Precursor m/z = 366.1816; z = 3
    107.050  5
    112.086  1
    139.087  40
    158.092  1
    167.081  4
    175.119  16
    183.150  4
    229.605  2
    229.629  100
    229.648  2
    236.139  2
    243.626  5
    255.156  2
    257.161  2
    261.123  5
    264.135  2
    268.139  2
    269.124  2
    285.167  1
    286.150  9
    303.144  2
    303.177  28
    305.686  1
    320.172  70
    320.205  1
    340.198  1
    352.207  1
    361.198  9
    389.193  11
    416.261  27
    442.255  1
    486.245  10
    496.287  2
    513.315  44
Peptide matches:
  RYS(ph)PPIQR: near certain
Modified residues: phosphorylation on S3 | Precursor mass error: +0.3 ppm | Intensity explained: 53% | Protein: Serine/arginine repetitive matrix protein 1 (SRRM1, Q8IYB3) | Protein positions: 595-602 | Taxon: Homo sapiens | Order not fixed by the main ion series: R1-Y2
Peak assignments: {"175.119": "y1", "303.177": "y2", "416.261": "y3", "513.315": "y4", "257.161": "y4(2+)", "305.686": "y5(2+)", "320.172": "b2", "158.092": "y1-NH3", "285.167": "y2-H2O", "286.150": "y2-NH3", "496.287": "y4-NH3", "340.198": "y6-H3PO4(2+)", "303.144": "b2-NH3", "486.245": "b4-H3PO4", "243.626": "b4-H3PO4(2+)", "112.086": "imm R-NH3"}

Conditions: Taxonomy: Homo sapiens. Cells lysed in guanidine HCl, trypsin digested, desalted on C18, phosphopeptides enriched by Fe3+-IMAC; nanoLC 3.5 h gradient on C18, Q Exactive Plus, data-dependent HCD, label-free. Digestion: trypsin. Fragmentation: HCD; instrument: Q Exactive Plus.